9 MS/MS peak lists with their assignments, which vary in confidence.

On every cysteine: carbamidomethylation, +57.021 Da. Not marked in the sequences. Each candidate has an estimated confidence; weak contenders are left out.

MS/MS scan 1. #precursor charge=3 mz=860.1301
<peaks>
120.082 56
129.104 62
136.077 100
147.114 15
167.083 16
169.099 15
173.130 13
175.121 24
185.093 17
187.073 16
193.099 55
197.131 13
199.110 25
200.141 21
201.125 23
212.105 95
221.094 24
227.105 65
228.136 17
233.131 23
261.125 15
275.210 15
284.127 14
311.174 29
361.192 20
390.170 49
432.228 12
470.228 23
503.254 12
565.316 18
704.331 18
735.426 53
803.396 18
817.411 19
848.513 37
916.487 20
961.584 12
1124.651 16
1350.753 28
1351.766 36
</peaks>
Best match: no peptide assigned
Measured neutral mass: 2577.368 Da

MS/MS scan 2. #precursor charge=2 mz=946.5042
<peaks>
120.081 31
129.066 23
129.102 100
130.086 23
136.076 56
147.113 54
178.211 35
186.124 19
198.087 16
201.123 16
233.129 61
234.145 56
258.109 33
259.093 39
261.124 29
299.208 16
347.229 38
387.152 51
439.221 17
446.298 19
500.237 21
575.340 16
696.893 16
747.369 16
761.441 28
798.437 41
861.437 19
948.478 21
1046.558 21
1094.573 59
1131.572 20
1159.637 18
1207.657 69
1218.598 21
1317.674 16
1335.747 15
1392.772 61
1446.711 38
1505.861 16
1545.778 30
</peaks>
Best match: GAEELDKLFKAVEN[Deamidated]LSK (firm)
Modified residues: deamidation on N14
Share of listed intensity explained: 44%
Backbone bonds with an ion: 7 of 16
Measured neutral mass: 1890.994 Da
Explained peaks:
- y1-H2O+, 129.102
- y12+, 1392.772
- y2+, 234.145
- y1+, 147.113
- b4+, 387.152
- y3+, 347.229
- b3+, 258.109
- imm. F, 120.081
- b14+, 1545.778
- b2+, 129.066
- y1-NH3+, 130.086
- b5+, 500.237
- y12++, 696.893
- int(KAV), 299.208
- y13+, 1505.861

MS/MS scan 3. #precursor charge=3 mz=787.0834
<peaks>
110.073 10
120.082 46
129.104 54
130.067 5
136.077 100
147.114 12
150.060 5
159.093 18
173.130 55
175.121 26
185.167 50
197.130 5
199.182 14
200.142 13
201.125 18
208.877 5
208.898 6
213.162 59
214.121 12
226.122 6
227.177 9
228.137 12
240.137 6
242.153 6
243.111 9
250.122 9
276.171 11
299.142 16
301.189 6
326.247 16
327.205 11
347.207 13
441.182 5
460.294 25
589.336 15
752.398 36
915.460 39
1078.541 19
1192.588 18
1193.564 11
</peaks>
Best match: VLIVN[Deamidated]LDSALQNYYYELATR (speculative) / VLIVNLDSALQNYYYELATR with an M+1 precursor (speculative) / VLIVNLDSALQ[Deamidated]NYYYELATR (speculative) / VLIVNLDSALQN[Deamidated]YYYELATR (speculative)
Measured neutral mass: 2358.228 Da
Explained peaks under the best match:
- imm. Y, 136.077
- b2+, 213.162
- a2+, 185.167
- y7+, 915.460
- y6+, 752.398
- y1+, 175.121
- y4+, 460.294
- y8+, 1078.541
- y9+, 1192.588
- b3+, 326.247
- y5+, 589.336
- int(LI-CO), 199.182
- y3+, 347.207
- y2+, 276.171
- int(QN), 243.111
- int(LI), 227.177
- int(LQ), 242.153
- int(NYY), 441.182

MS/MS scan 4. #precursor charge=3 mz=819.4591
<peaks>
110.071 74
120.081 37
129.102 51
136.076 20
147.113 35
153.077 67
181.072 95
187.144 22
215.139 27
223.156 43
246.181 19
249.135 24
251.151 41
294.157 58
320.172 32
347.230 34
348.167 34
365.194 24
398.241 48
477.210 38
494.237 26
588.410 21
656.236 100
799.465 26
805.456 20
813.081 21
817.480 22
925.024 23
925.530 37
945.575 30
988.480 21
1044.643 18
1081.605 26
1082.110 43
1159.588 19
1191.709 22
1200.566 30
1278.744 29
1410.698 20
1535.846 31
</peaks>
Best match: [Acetyl]-HLAEISLLEQSFVKNDKITVK with an M+2 precursor (firm)
Modified residues: acetylation on the N-terminus
Share of listed intensity explained: 41%
Backbone bonds with an ion: 12 of 20
Measured neutral mass: 2455.355 Da (M+2 peak)
Explained peaks:
- imm. H, 110.071
- y1-H2O+, 129.102
- y19++ M+1, 1082.110
- imm. F, 120.081
- y16++ M+1, 925.530
- y1+, 147.113
- y3+, 347.230
- y13+, 1535.846
- y8+, 945.575
- y11+, 1278.744
- y19++, 1081.605
- y7-H2O+, 799.465
- y16++, 925.024
- y10+, 1191.709
- y7+, 817.480
- y5+, 588.410
- y2+, 246.181
- y9+, 1044.643

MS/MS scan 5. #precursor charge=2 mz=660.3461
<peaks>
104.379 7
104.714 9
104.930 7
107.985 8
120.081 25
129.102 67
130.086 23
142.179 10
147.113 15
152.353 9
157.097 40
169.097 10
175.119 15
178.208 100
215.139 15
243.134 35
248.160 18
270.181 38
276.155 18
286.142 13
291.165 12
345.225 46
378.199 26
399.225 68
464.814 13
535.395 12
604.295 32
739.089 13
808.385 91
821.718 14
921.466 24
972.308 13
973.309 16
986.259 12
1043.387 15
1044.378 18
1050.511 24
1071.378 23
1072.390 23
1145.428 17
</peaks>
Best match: [Acetyl]-IIEIFGPESSGK with an M+1 precursor (good)
Modified residues: acetylation on the N-terminus
Share of listed intensity explained: 34%
Backbone bonds with an ion: 7 of 11
Measured neutral mass: 1318.678 Da (M+1 peak)
Explained peaks:
- y8+, 808.385
- y1-H2O+, 129.102
- y6+, 604.295
- y4+, 378.199
- imm. F, 120.081
- y10+, 1050.511
- y9+, 921.466
- y1-NH3+, 130.086
- y1+, 147.113
- y3+, 291.165

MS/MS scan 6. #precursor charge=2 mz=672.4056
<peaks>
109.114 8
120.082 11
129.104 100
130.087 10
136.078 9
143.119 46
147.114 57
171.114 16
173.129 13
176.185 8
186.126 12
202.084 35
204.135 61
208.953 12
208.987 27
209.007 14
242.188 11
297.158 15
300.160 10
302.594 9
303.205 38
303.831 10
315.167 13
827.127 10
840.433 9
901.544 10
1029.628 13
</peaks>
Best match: not identified
Measured neutral mass: 1342.797 Da

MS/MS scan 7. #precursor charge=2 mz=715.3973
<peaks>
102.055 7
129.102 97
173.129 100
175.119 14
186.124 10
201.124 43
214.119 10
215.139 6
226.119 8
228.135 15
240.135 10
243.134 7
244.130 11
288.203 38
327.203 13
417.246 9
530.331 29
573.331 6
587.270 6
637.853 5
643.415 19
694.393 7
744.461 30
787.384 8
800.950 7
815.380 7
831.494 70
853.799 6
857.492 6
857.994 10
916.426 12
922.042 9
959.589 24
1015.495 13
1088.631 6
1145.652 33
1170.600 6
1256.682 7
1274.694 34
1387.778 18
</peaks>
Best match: [Acetyl]-IEGEKSTILELR (firm)
Modified residues: acetylation on the N-terminus
Share of listed intensity explained: 45%
Backbone bonds with an ion: 11 of 11
Measured neutral mass: 1428.780 Da
Explained peaks:
- y7+, 831.494
- y2+, 288.203
- y11+, 1274.694
- y10+, 1145.652
- y6+, 744.461
- y4+, 530.331
- y8+, 959.589
- y5+, 643.415
- y1+, 175.119
- y3+, 417.246
- b7+, 787.384
- int(LE), 243.134
- imm. E, 102.055
- y11-H2O+, 1256.682
- y10++, 573.331
- int(TI), 215.139
- y9+, 1088.631
- y11++, 637.853

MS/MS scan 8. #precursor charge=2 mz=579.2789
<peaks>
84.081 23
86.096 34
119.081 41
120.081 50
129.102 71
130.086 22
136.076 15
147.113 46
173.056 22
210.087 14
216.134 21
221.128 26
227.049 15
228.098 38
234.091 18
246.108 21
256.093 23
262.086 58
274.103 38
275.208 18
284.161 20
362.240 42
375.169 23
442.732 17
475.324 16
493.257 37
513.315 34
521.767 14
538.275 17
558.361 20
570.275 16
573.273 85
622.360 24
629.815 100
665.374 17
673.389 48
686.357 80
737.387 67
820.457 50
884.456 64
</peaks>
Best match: DGTFDM[Oxidation]ISKK (firm)
Modified residues: oxidation on M6
Share of listed intensity explained: 57%
Backbone bonds with an ion: 9 of 9
Measured neutral mass: 1156.543 Da
Explained peaks:
- y1-H2O+, 129.102
- y6+, 737.387
- y7+, 884.456
- y7-CH4SO+, 820.457
- imm. F, 120.081
- y6-CH4SO+, 673.389
- y1+, 147.113
- y3+, 362.240
- b3+, 274.103
- y8++, 493.257
- imm. L/I, 86.096
- y5+, 622.360
- b3-H2O+, 256.093
- imm. K-NH3, 84.081
- b2+, 173.056
- y1-NH3+, 130.086
- a3+, 246.108
- int(SK), 216.134
- y5-CH4SO+, 558.361
- y2+, 275.208
- y7++, 442.732
- y4+, 475.324
- precursor-H2O++, 570.275
- y9++, 521.767

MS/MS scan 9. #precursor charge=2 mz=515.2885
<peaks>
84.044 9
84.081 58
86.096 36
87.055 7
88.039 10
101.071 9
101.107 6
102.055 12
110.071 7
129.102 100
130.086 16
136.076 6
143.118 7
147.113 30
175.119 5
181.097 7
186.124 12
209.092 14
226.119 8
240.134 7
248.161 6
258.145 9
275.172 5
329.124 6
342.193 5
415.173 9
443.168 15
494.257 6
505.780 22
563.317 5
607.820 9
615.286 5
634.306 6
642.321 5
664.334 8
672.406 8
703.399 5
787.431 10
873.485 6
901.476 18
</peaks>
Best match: KNN[Deamidated]NLGIQK (good) / KNNN[Deamidated]LGIQK (speculative)
Modified residues: deamidation on N3
Share of listed intensity explained: 62%
Backbone bonds with an ion: 6 of 8
Measured neutral mass: 1028.562 Da
Explained peaks under the best match:
- y1-H2O+, 129.102
- imm. K-NH3, 84.081
- imm. L/I, 86.096
- y1+, 147.113
- y8+, 901.476
- y1-NH3+, 130.086
- y7+, 787.431
- y2-NH3+, 258.145
- imm. Q, 101.071
- imm. Q-NH3, 84.044
- b2-NH3+, 226.119
- y6+, 672.406
- imm. N, 87.055
- a1+, 101.107
- y2+, 275.172
- b6+, 642.321

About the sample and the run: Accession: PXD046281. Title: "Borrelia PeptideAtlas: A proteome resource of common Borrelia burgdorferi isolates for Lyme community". The material is from Borreliella burgdorferi.